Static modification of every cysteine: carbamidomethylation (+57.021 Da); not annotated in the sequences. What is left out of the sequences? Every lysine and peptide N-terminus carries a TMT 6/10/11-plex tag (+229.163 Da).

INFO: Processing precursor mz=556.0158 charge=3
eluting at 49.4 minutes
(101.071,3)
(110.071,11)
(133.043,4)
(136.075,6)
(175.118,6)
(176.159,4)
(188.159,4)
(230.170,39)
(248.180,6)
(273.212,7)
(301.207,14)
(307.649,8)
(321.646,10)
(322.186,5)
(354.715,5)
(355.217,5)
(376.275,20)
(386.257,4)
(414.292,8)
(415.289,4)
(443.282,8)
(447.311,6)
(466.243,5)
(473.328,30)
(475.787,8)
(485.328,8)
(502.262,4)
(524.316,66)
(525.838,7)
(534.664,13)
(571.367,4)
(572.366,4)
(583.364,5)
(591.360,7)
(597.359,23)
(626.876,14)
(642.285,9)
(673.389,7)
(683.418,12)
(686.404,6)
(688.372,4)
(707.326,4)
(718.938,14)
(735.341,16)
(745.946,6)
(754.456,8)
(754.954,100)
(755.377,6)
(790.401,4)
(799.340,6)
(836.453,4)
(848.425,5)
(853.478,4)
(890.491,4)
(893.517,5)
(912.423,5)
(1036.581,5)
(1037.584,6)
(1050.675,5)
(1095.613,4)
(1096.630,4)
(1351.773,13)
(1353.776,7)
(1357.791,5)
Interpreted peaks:
- 376.275: y1
- 473.328: y2
- 1050.675: y5
- 525.838: y5++
- 591.360: y6++
- 626.876: y7++
- 683.418: y8++
- 301.207: b1
- 414.292: b2
- 485.328: b3
- 673.389: b5
- 836.453: b6
- 597.359: b7++
- 273.212: a1
- 136.075: imm. Y
- 230.170: intact tag
Candidates:
* ALAMGYKPK - 0.99
PTMs: only the fixed ones; Intensity explained: 32%; Backbone bonds with an ion: 8 of 8; Source protein: Trifunctional enzyme subunit beta, mitochondrial (HADHB, A0ABI7XL76); Residues: 361-369
Apparently also in the isolation window: HDCLLGM[Oxidation]EFSGR, 3+, precursor 556.27. Ions: y1 175.118, y4 466.243, b3 642.285, y7 799.340, y8 912.423

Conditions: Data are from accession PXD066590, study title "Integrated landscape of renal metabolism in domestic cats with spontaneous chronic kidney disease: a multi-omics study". Taxon: Felis catus. The proteins had been digested by trypsin. MS used: Orbitrap Fusion Lumos.